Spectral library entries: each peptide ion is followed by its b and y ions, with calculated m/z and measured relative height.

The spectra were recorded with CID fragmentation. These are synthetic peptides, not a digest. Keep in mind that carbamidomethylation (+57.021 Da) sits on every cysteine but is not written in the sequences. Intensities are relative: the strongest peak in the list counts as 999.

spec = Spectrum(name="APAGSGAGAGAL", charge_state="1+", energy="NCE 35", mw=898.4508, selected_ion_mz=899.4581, ions=[
    (260.160, 2, "y3"),
    (297.156, 6, "b4"),
    (331.198, 5, "y4"),
    (384.188, 15, "b5"),
    (388.219, 21, "y5"),
    (441.209, 135, "b6"),
    (459.256, 27, "y6"),
    (512.246, 219, "b7"),
    (516.278, 137, "y7"),
    (569.268, 117, "b8"),
    (603.310, 89, "y8"),
    (640.305, 483, "b9"),
    (660.331, 323, "y9"),
    (697.326, 345, "b10"),
    (731.368, 255, "y10"),
    (768.363, 999, "b11"),
    (828.421, 217, "y11")
])

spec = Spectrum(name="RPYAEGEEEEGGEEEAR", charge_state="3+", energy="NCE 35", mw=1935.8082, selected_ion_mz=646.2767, ions=[
    (188.103, 8, "y3++"),
    (209.116, 10, "b3++"),
    (246.156, 62, "y2"),
    (254.161, 19, "b2"),
    (309.156, 29, "b5++"),
    (317.146, 46, "y5++"),
    (374.167, 63, "y7++"),
    (375.199, 90, "y3"),
    (402.188, 51, "b7++"),
    (417.224, 75, "b3"),
    (438.688, 62, "y8++"),
    (466.709, 98, "b8++"),
    (488.262, 84, "b4"),
    (503.210, 68, "y9++"),
    (504.241, 188, "y4"),
    (531.230, 379, "b9++"),
    (567.731, 130, "y10++"),
    (595.752, 999, "b10++"),
    (624.262, 821, "b11++"),
    (632.252, 144, "y11++"),
    (633.284, 123, "y5"),
    (660.763, 41, "y12++"),
    (674.326, 31, "b6"),
    (690.305, 208, "y6"),
    (717.294, 227, "b13++"),
    (725.284, 78, "y13++"),
    (747.327, 565, "y7"),
    (781.816, 151, "b14++"),
    (803.368, 234, "b7"),
    (842.334, 46, "y15++"),
    (846.337, 161, "b15++"),
    (876.369, 135, "y8"),
    (881.856, 102, "b16++"),
    (890.861, 24, "y16++"),
    (932.411, 94, "b8"),
    (1005.412, 47, "y9"),
    (1061.453, 85, "b9"),
    (1134.455, 23, "y10"),
    (1190.496, 31, "b10"),
    (1247.517, 6, "b11"),
    (1263.497, 1, "y11"),
    (1304.539, 6, "b12"),
    (1320.519, 2, "y12"),
    (1433.582, 2, "b13")
])

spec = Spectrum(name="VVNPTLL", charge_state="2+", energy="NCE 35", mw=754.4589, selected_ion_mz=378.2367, ions=[
    (132.102, 219, "y1"),
    (199.144, 115, "b2"),
    (245.186, 999, "y2"),
    (313.187, 122, "b3"),
    (410.240, 17, "b4"),
    (443.286, 80, "y4"),
    (511.287, 39, "b5"),
    (557.329, 108, "y5"),
    (624.372, 439, "b6"),
    (656.398, 7, "y6")
])

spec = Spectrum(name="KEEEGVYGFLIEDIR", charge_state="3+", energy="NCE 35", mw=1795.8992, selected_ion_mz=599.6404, ions=[
    (175.119, 21, "y1"),
    (194.097, 1, "b3++"),
    (202.119, 3, "y3++"),
    (258.145, 4, "b2"),
    (287.129, 6, "b5++"),
    (288.203, 166, "y2"),
    (323.182, 172, "y5++"),
    (336.664, 6, "b6++"),
    (379.724, 119, "y6++"),
    (387.187, 14, "b3"),
    (403.230, 246, "y3"),
    (418.195, 17, "b7++"),
    (446.706, 56, "b8++"),
    (453.258, 83, "y7++"),
    (481.769, 78, "y8++"),
    (516.230, 39, "b4"),
    (520.240, 281, "b9++"),
    (532.273, 795, "y4"),
    (563.301, 287, "y9++"),
    (573.251, 44, "b5"),
    (576.782, 999, "b10++"),
    (633.324, 491, "b11++"),
    (641.346, 13, "y11++"),
    (645.357, 970, "y5"),
    (672.320, 185, "b6"),
    (697.846, 300, "b12++"),
    (755.359, 215, "b13++"),
    (758.441, 240, "y6"),
    (770.388, 15, "y13++"),
    (811.901, 178, "b14++"),
    (835.383, 88, "b7"),
    (892.405, 73, "b8"),
    (905.509, 38, "y7"),
    (962.531, 39, "y8"),
    (1039.473, 172, "b9"),
    (1125.594, 9, "y9"),
    (1152.557, 151, "b10"),
    (1265.641, 4, "b11")
])

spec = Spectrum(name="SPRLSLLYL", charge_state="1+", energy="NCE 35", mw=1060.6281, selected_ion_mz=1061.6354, ions=[
    (295.165, 3, "y2"),
    (341.193, 55, "b3"),
    (408.249, 7, "y3"),
    (454.277, 48, "b4"),
    (521.333, 4, "y4"),
    (541.309, 54, "b5"),
    (608.365, 19, "y5"),
    (654.393, 102, "b6"),
    (721.449, 30, "y6"),
    (767.477, 284, "b7"),
    (877.551, 999, "y7"),
    (930.541, 779, "b8"),
    (974.603, 110, "y8")
])

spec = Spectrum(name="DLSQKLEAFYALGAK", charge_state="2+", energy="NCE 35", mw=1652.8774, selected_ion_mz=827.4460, ions=[
    (275.171, 125, "y3"),
    (316.150, 32, "b3"),
    (385.216, 11, "y7++"),
    (388.255, 104, "y4"),
    (443.237, 36, "b8++"),
    (444.209, 105, "b4"),
    (459.293, 100, "y5"),
    (485.256, 27, "y9++"),
    (572.304, 114, "b5"),
    (598.303, 76, "b10++"),
    (605.845, 175, "y11++"),
    (622.356, 190, "y6"),
    (685.388, 323, "b6"),
    (690.364, 91, "b12++"),
    (713.390, 684, "y13++"),
    (718.875, 128, "b13++"),
    (754.393, 253, "b14++"),
    (769.424, 808, "y7"),
    (769.932, 808, "y14++"),
    (814.430, 354, "b7"),
    (840.461, 371, "y8"),
    (885.468, 116, "b8"),
    (969.504, 862, "y9"),
    (1032.536, 165, "b9"),
    (1082.588, 999, "y10"),
    (1195.599, 71, "b10"),
    (1210.683, 358, "y11"),
    (1266.636, 62, "b11"),
    (1338.742, 57, "y12"),
    (1379.721, 133, "b12"),
    (1425.774, 22, "y13"),
    (1436.742, 23, "b13"),
    (1507.779, 119, "b14")
])

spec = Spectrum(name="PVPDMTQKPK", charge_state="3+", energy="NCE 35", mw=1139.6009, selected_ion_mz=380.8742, ions=[
    (147.113, 1, "y1"),
    (197.128, 101, "b2"),
    (244.166, 10, "y2"),
    (250.663, 2, "y4++"),
    (294.181, 1, "b3"),
    (301.187, 10, "y5++"),
    (366.707, 86, "y6++"),
    (372.261, 16, "y3"),
    (409.208, 35, "b4"),
    (424.221, 6, "y7++"),
    (449.229, 1, "b8++"),
    (472.747, 999, "y8++"),
    (497.755, 4, "b9++"),
    (500.319, 26, "y4"),
    (522.281, 21, "y9++"),
    (540.249, 19, "b5"),
    (601.367, 12, "y5"),
    (641.296, 2, "b6"),
    (732.407, 9, "y6"),
    (769.355, 2, "b7"),
    (847.434, 2, "y7")
])

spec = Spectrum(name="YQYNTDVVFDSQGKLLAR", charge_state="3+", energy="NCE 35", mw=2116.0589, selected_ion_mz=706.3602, ions=[
    (246.156, 2, "y2"),
    (292.129, 69, "b2"),
    (329.224, 6, "y6++"),
    (359.240, 5, "y3"),
    (393.253, 4, "y7++"),
    (436.769, 11, "y8++"),
    (455.193, 11, "b3"),
    (472.324, 7, "y4"),
    (494.283, 9, "y9++"),
    (567.817, 19, "y10++"),
    (569.235, 13, "b4"),
    (600.419, 8, "y5"),
    (617.351, 40, "y11++"),
    (657.441, 15, "y6"),
    (666.885, 27, "y12++"),
    (670.283, 58, "b5"),
    (724.399, 37, "y13++"),
    (774.923, 48, "y14++"),
    (785.310, 10, "b6"),
    (785.499, 10, "y7"),
    (823.378, 33, "b14++"),
    (831.944, 124, "y15++"),
    (872.531, 11, "y8"),
    (884.378, 9, "b7"),
    (913.476, 999, "y16++"),
    (936.462, 12, "b16++"),
    (977.505, 16, "y17++"),
    (983.447, 9, "b8"),
    (987.558, 9, "y9"),
    (1130.515, 4, "b9"),
    (1134.627, 5, "y10"),
    (1233.695, 1, "y11"),
    (1245.542, 2, "b10")
])